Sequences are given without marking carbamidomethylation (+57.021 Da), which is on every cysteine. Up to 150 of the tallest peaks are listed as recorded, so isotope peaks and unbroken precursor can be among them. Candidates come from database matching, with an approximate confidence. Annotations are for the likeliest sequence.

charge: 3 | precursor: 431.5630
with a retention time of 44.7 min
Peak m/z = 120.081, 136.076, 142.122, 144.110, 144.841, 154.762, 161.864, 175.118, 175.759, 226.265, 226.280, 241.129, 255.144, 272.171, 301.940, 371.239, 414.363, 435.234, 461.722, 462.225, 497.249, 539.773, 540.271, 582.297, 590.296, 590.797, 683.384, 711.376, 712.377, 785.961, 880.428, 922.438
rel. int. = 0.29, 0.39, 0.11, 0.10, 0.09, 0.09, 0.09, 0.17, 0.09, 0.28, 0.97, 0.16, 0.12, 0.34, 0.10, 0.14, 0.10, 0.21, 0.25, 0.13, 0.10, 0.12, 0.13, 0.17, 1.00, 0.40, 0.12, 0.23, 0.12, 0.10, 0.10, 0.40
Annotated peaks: {"175.118": "y1 +R", "272.171": "y2 +P", "435.234": "y3 +Y", "582.297": "y4 +F", "922.438": "y8", "461.722": "y8^2", "539.773": "y9^2 +R", "590.296": "y10^2 +T", "371.239": "b3 +LTR", "711.376": "b7", "255.144": "y2-17", "683.384": "a7", "120.081": "imm. F", "136.076": "imm. Y", "462.225": "y8^2 13C", "540.271": "y9^2 13C", "590.797": "y10^2 13C", "712.377": "b7 13C"}
Shortlist: {"LTRPGGEFYPR": "high"}
Theoretical neutral mass: 1291.6673 Da
Error: -0.1 ppm
Backbone bonds with an ion: 7 of 10
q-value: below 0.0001
Neutral mass: 1291.667 Da
Order not fixed by the main ion series: P4-E7

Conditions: Organisms in this study: Synechocystis sp. PCC 6803 and Chlamydomonas reinhardtii. Conditions of this sample: extract: co-immunoprecipitation eluate, in-gel trypsin digest. Digested with trypsin. The fragmentation method was HCD.